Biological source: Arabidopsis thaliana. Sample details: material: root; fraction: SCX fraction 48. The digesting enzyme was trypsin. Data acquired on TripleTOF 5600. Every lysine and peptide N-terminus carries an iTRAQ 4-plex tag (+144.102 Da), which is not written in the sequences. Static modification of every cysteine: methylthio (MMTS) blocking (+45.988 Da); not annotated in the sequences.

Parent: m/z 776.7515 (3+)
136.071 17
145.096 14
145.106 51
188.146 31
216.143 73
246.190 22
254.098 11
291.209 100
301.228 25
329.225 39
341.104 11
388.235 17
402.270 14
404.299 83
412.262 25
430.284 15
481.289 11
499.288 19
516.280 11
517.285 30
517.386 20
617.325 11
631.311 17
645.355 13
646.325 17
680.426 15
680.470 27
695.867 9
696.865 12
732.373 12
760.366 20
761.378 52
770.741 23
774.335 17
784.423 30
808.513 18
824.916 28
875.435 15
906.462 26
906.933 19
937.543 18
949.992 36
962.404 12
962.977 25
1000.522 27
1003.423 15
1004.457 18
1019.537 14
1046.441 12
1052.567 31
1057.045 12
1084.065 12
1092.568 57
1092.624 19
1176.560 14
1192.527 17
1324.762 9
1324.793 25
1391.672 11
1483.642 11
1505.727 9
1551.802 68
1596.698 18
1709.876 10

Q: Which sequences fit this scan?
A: AITSEDNEKDEQYLLK, near certain

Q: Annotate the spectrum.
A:
m/z 291.209: y1
m/z 404.299: y2
m/z 216.143: b1
m/z 761.378: b6
m/z 329.225: b2
m/z 949.992: y13(2+)
m/z 1052.567: y7
m/z 784.423: y10(2+)
m/z 1000.522: y14(2+)
m/z 906.462: y12(2+)
m/z 412.262: b3-18
m/z 962.977: b14(2+)
m/z 770.741: precursor-18(3+)
m/z 517.386: y3
m/z 808.513: y5
m/z 1004.457: b8
m/z 937.543: y6
m/z 631.311: DNEK internal
m/z 430.284: b3
m/z 875.435: b7
m/z 1057.045: y15(2+)
m/z 1391.672: b10
m/z 1324.762: y8

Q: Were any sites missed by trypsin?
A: Yes; the enzyme missed 1, after K9.

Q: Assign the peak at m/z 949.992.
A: The peak at m/z 949.992 comes from y13(2+), that is, the last 13 residues (SEDNEKDEQYLLK), charge 2+.

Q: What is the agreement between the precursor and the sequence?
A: From the calculated m/z, 776.7480, an error of +4.5 ppm follows.